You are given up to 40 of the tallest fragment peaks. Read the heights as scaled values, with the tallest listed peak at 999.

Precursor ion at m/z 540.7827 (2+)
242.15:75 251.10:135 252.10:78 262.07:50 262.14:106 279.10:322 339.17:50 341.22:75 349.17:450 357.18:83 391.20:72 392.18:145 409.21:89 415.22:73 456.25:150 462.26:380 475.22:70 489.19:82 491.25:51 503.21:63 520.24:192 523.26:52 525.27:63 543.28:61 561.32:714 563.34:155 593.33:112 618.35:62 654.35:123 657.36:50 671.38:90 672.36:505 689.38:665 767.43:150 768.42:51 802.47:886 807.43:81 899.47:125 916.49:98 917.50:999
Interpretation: YDLQVLSDK [very high, 99%]
Elemental formula: C48H77N11O17
Calculated mass: 1079.5499 Da
Precursor error: +0.9 ppm
Matched intensity: 78%
Bond coverage: 7 of 8
Precursor neutral mass: 1079.551 Da
Residues the ladder does not order: D8-K9
Interpreted peaks:
mz,ion
262.14,y2
349.17,y3
462.26,y4
561.32,y5
689.38,y6
802.47,y7
917.50,y8
279.10,b2
392.18,b3
520.24,b4
671.38,y6-H2O
672.36,y6-NH3
503.21,b4-NH3
251.10,a2
242.15,int(LQ)
341.22,int(LQV)
357.18,int(DLQ)
415.22,int(VLSD)
456.25,int(DLQV)

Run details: Sample species: Adineta vaga. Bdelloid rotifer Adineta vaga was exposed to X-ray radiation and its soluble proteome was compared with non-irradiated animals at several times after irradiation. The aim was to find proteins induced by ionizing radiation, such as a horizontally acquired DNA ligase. Conditions of this sample: material: whole animal soluble protein extract. The proteins underwent trypsin digestion. The experiment used timsTOF Pro as its mass spectrometer.